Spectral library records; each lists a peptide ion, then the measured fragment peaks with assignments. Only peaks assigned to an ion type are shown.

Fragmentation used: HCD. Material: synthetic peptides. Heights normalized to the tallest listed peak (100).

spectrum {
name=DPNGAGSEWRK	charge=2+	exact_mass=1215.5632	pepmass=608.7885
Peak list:
762.385  100 "y6"
890.447  86 "y8"
129.102  62 "y1-H2O"
1004.488  52 "y9"
185.092  49 "a2"
489.292  33 "y3"
551.274  29 "y10++"
212.103  28 "int(PN)"
833.426  27 "y7"
213.086  20 "b2"
987.466  20 "y9-NH3"
384.150  18 "b4"
542.762  17 "y10-NH3++"
147.113  15 "y1"
130.086  12 "y1-NH3"
269.124  11 "int(PNG)"
745.360  11 "y6-NH3"
618.336  11 "y4"
195.076  10 "b2-H2O"
502.748  9 "y9++"
310.102  9 "b3-NH3"
327.129  9 "b3"
309.117  9 "b3-H2O"
873.422  8 "y8-NH3"
455.184  8 "b5"
366.137  8 "b4-H2O"
445.728  7 "y8++"
427.191  7 "a5"
303.214  7 "y2"
494.237  6 "y9-NH3++"
472.264  5 "y3-NH3"
172.071  5 "int(NG)"
}
Confidence: very high, 99%

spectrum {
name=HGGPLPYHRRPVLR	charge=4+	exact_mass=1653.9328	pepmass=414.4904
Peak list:
506.632  100 "y13+++"
110.072  71 "imm. H"
588.841  67 "y9-NH3++"
487.625  19 "y12+++"
597.355  16 "y9++"
540.316  12 "y8-NH3++"
212.103  11 "int(GGP)"
484.325  11 "y4"
462.245  11 "b5"
252.109  11 "b3"
195.088  10 "b2"
468.618  10 "y11+++"
175.119  10 "y1"
458.783  9 "y7-NH3++"
398.572  8 "y9+++"
645.385  7 "y10-NH3++"
410.236  6 "parent-NH3++++"
349.161  6 "b4"
410.486  4 "parent-NH3++++ iso1"
155.082  4 "int(GP)"
167.093  3 "a2"
409.988  3 "parent-H2O++++"
693.912  3 "y11-NH3++"
234.099  2 "b3-H2O"
136.076  2 "imm. Y"
653.896  2 "y10++"
467.299  2 "y7++"
127.087  2 "int(GP-CO)"
391.213  2 "b10+++"
548.830  2 "y8++"
112.087  2 "imm. R-NH3"
390.254  2 "y6-NH3++"
}
Confidence: very high, 99%

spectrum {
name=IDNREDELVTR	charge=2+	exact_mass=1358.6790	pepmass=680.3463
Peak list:
566.292  100 "y9++"
671.837  8 "parent-NH3++"
617.363  7 "y5"
743.333  5 "b6"
671.345  4 "parent-H2O++"
175.119  3 "y1"
557.778  3 "y9-NH3++"
488.320  3 "y4"
259.140  2 "y2-NH3"
872.374  2 "b7"
1084.532  2 "b9"
623.807  1 "y10++"
861.436  1 "y7"
1185.582  1 "b10"
}
Confidence: very high, 99%

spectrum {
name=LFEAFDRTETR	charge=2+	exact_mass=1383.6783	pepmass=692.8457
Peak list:
276.167  100 "y2"
1109.526  63 "b9"
331.683  41 "y5++"
684.337  38 "parent-NH3++"
498.249  36 "y8++"
683.842  24 "parent-H2O++"
662.358  22 "y5"
233.165  16 "a2"
175.119  15 "y1"
261.160  14 "b2"
1107.510  11 "y9-NH3"
978.458  10 "y8-NH3"
723.337  9 "b6"
907.426  8 "y7-NH3"
1210.571  8 "b10"
390.204  6 "b3"
1081.531  5 "a9"
562.770  5 "y9++"
461.234  5 "b4"
636.302  4 "y10++"
120.081  4 "imm. F"
506.254  4 "y4"
645.330  4 "y5-NH3"
879.441  3 "b7"
627.789  3 "y10-NH3++"
348.156  3 "int(FEA)"
387.199  2 "y3-H2O"
554.258  2 "y9-NH3++"
277.118  2 "int(FE)"
405.209  2 "y3"
980.486  2 "b8"
259.141  2 "y2-NH3"
462.730  1 "y7++"
}
Confidence: very high, 99%